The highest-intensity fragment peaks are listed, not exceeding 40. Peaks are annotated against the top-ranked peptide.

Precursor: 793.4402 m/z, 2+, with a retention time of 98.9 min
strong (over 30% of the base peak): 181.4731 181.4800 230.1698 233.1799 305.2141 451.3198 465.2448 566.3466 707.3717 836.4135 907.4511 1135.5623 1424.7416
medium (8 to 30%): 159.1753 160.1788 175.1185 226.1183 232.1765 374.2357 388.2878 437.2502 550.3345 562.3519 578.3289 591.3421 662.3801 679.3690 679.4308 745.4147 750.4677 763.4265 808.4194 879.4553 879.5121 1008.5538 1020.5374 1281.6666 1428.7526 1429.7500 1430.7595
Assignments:
| m/z | ion |
|---|---|
| 451.3198 | y1 +K(tmtpro) |
| 566.3466 | y2 +D |
| 679.4308 | y3 +I |
| 750.4677 | y4 +A |
| 879.5121 | y5 +E |
| 1008.5538 | y6 +E |
| 465.2448 | b1 +(tmtpro)-C(cam) |
| 578.3289 | b2 +I |
| 707.3717 | b3 +E |
| 836.4135 | b4 +E |
| 907.4511 | b5 +A |
| 1020.5374 | b6 +I |
| 1135.5623 | b7 +D |
| 437.2502 | a1 |
| 550.3345 | a2 |
| 808.4194 | a4 |
| 879.4553 | a5 |
| 305.2141 | tag ion |
Potential peptides: {"(tmtpro)-C(cam)IEEAIDK(tmtpro)": "99%"}
Molecular formula: C56[13C]14H118N12[15N]4O22S; Monoisotopic mass: 1584.8678 Da; Mass error: -1.3 ppm; Order not fixed by the main ion series: none

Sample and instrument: The study's record names Homo sapiens and Mus musculus. The study tests whether the enzyme PCMT1 forms the C-terminal cyclic imide degron recognised by cereblon (CRBN), and how PCMT1 and CRBN regulate substrates such as GLUL and PPA1. The deposited runs are high-pH fractions of one TMT-multiplexed proteome of hippocampus from wild-type and Crbn knockout mice, with 4 mice per genotype. Urea lysis, reduction and alkylation, methanol-chloroform precipitation, Lys-C/trypsin digestion, TMTpro 16-plex labelling, high-pH reverse-phase fractionation into 20 pooled fractions, LC-MS/MS on an Orbitrap Eclipse. Experimental condition: run type: fraction series; material: hippocampus; tmt channels: wild type and Crbn knockout mice (4 each); fraction: 14. Digestion: trypsin. These are HCD spectra acquired on Orbitrap Eclipse.